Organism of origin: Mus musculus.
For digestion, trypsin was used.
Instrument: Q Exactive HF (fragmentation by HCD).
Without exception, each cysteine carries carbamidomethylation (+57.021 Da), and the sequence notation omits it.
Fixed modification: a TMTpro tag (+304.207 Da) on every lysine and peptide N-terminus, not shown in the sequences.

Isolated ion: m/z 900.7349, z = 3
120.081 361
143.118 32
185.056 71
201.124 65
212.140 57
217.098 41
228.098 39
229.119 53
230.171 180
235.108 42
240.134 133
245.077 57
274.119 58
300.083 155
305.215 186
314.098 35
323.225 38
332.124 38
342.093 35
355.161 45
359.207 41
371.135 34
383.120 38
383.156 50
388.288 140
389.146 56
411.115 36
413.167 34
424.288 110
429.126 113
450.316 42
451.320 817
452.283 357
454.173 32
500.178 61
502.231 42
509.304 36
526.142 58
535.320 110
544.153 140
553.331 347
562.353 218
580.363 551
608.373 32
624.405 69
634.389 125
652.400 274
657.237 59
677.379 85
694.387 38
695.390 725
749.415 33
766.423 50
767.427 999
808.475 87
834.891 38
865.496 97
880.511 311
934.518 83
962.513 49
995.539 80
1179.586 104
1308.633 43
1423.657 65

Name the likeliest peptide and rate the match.
FTVDLDS(+79.97)DEDFS(+79.97)GLDEK
Confidence: 0.99

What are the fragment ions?
120.08: imm F, 201.12: internal TV, 229.12: internal DL, 245.08: internal DE, 305.22: tag ion, 424.29: a1, 451.32: y1, 452.28: b1, 535.32: b2-H2O, 553.33: b2, 562.35: y2-H2O, 580.36: y2, 624.41: a3, 634.39: b3-H2O, 652.40: b3, 677.38: y3-H2O, 695.39: y3, 749.42: b4-H2O, 767.43: b4, 808.48: y4, 865.50: y5, 880.51: b5, 934.52: y6-H3PO4, 995.54: b6, 1179.59: b8-H3PO4, 1308.63: b9-H3PO4

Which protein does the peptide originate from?
DNA topoisomerase 2-alpha (Top2a, Q01320), residues 1322 to 1338.